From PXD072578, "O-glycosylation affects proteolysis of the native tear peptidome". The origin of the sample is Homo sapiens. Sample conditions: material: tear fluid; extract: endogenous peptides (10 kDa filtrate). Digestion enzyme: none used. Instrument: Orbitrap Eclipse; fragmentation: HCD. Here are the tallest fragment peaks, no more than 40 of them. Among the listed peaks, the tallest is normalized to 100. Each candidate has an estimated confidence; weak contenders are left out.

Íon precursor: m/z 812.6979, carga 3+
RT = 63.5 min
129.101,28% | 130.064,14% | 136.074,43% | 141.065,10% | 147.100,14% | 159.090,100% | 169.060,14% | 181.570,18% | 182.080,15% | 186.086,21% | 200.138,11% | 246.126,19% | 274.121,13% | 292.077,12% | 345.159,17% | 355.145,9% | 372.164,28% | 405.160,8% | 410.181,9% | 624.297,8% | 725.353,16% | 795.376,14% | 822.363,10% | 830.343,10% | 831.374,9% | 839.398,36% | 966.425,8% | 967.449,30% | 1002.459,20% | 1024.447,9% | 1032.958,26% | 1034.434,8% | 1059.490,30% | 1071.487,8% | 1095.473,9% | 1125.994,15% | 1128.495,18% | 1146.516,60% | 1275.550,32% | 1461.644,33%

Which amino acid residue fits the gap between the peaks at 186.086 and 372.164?
For a gap of 186.078, the match is tryptophan (W), with residue mass 186.079.

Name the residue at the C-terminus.
The residue is tyrosine (Y).

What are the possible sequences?
ANWMC[+57.0215]LAKWESGYNTRATNY
Posterior probability: 0.99

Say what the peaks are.
182.080: y(1) +Y
624.297: y(5)
725.353: y(6) +T
839.398: y(7) +N
1002.459: y(8) +Y
1059.490: y(9) +G
1146.516: y(10) +S
1275.550: y(11) +E
1461.644: y(12) +W
795.376: y(13)++ +K
967.449: y(16)++ +C[+57.0215]LA
1032.958: y(17)++ +M
1125.994: y(18)++ +W
186.086: b(2) +AN
372.164: b(3) +W
822.363: y(7)-NH3
1128.495: y(10)-H2O
1024.447: y(17)-NH3++
169.060: b(2)-NH3
355.145: b(3)-NH3
830.343: b(7)-NH3
200.138: AK internal
246.126: C[+57.0215]L-CO internal
274.121: C[+57.0215]L internal
292.077: MC[+57.0215] internal
345.159: C[+57.0215]LA internal
405.160: MC[+57.0215]L internal
136.074: immonium Y
159.090: immonium W